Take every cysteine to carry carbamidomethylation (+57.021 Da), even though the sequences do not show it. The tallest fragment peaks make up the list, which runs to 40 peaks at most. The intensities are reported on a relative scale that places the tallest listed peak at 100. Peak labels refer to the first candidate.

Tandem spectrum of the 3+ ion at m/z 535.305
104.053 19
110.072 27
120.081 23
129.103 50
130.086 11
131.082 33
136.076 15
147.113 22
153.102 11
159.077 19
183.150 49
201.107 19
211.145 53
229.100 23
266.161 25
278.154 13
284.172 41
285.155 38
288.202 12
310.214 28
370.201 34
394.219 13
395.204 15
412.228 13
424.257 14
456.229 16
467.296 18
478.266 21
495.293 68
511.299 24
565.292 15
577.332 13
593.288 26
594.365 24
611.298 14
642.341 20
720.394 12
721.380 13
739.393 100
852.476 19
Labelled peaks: 104.053 -> imm M | 110.072 -> imm H | 129.103 -> y1-H2O | 130.086 -> y1-NH3 | 131.082 -> a2 | 147.113 -> y1 | 159.077 -> b2 | 183.150 -> internal-PL-CO | 201.107 -> internal-PM-CO | 211.145 -> internal-PL | 229.100 -> internal-PM | 266.161 -> y2-H2O | 284.172 -> y2 | 285.155 -> internal-VNA | 310.214 -> internal-PLV | 370.201 -> y6^2 | 394.219 -> y3-H2O | 395.204 -> y3-NH3 | 412.228 -> y3 | 424.257 -> internal-PLVN | 456.229 -> internal-PMVQ | 495.293 -> internal-PLVNA | 511.299 -> y4 | 593.288 -> internal-PMVQH | 594.365 -> internal-PLVNAV | 642.341 -> y5 | 720.394 -> b14-H2O^2 | 739.393 -> y6 | 852.476 -> y7
Best match: ASPLVNAVIPMVQHK (confidence 0.99)
Molecular formula: C72H122N20O19S; Calculated monoisotopic mass: 1602.8916 Da; Intensity explained: 84%; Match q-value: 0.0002; From protein: arginine--tRNA ligase (NCU08195, Q7S3P2); Residues: 216-230; Protein's organism: Neurospora crassa; Precursor neutral mass: 1602.893 Da

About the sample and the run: The material is from Neurospora crassa. Protein cleavage by trypsin. Tandem mass spectra were obtained on Q Exactive.